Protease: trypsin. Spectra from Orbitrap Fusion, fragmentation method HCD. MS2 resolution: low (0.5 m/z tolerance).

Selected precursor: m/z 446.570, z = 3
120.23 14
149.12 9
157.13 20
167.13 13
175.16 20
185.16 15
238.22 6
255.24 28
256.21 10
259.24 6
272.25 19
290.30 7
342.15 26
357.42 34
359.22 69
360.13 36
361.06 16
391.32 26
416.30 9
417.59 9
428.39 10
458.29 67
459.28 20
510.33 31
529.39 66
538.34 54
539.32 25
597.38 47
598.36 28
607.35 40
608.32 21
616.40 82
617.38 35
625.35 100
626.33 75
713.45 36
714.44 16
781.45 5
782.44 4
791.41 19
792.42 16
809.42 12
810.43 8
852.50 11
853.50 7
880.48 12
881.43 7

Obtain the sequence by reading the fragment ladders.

The 3+ precursor at m/z 446.570 corresponds to a neutral mass of 1336.688 Da.

In the y series, reading runs from the C-terminus and begins at water plus a proton (19.018):
y1 175.16: +156.14 = R
y2 272.25: +97.09 = P
y3 359.22: +86.97 = S
y4 458.29: +99.07 = V
y5 529.39: +71.10 = A
y6 616.40: +87.01 = S
y7 713.45: +97.05 = P
Beyond the last y ion, up to the whole peptide (MH+): 624.25 = an open gap

b ions, from the N-terminus, starting at a proton (1.007):
b(n) 391.32: +390.31 = an open gap
b(n) 538.34: +147.02 = F
b(n) 625.35: +87.01 = S
b(n) 809.42: +184.07 = a gap that may be A + L/I, or P + S (this step gives no order)
b(n) 880.48: +71.06 = A

That gives (390.31 Da)FSPSAVSPR; these steps do not settle the rest.

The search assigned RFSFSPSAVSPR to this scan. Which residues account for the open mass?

390.31: RFS, 390.202 by calculation
Its calculated mass is 1336.689 Da, and the precursor gives 1336.688.

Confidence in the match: confident
Fragment assignments: 175.16 y1, 272.25 y2, 359.22 y3, 458.29 y4, 529.39 y5, 616.40 y6, 713.45 y7, 357.42 y7²⁺, 391.32 b3, 538.34 b4, 625.35 b5, 809.42 b7, 880.48 b8, 157.13 y1-H2O, 255.24 y2-NH3, 342.15 y3-NH3, 607.35 b5-H2O, 791.41 b7-H2O, 597.38 a5, 781.45 a7, 120.23 Imm-F, 459.28 y4+i, 539.32 b4+i, 617.38 y6+i, 714.44 y7+i, 881.43 b8+i